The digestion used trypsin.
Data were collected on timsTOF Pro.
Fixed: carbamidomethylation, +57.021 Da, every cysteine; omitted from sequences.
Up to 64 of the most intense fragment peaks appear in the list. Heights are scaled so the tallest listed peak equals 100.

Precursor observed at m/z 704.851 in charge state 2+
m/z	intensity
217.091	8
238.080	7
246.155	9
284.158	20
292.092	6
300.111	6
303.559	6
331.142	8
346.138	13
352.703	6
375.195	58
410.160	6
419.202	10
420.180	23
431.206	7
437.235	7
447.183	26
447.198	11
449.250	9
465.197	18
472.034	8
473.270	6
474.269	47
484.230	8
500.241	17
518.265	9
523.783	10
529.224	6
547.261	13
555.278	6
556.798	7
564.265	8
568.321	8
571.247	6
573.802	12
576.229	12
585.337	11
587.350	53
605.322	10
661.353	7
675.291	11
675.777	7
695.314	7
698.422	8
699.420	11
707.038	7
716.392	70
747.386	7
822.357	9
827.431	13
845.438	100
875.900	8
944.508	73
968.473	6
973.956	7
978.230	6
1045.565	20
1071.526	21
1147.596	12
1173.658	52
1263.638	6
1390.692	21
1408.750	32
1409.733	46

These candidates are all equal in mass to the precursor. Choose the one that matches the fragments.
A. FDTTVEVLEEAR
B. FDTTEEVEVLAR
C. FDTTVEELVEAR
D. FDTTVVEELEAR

Selected: C, FDTTVEELVEAR.

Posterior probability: 99%
Annotation: {"y(2)": 246.155, "b(3)-H2O": 346.138, "y(3)": 375.195, "b(4)-H2O": 447.183, "b(4)": 465.197, "y(4)": 474.269, "b(5)": 564.265, "y(10)++": 573.802, "y(5)": 587.350, "b(6)-H2O": 675.291, "y(6)": 716.392, "b(7)": 822.357, "y(7)-H2O": 827.431, "y(7)": 845.438, "y(8)": 944.508, "y(9)": 1045.565}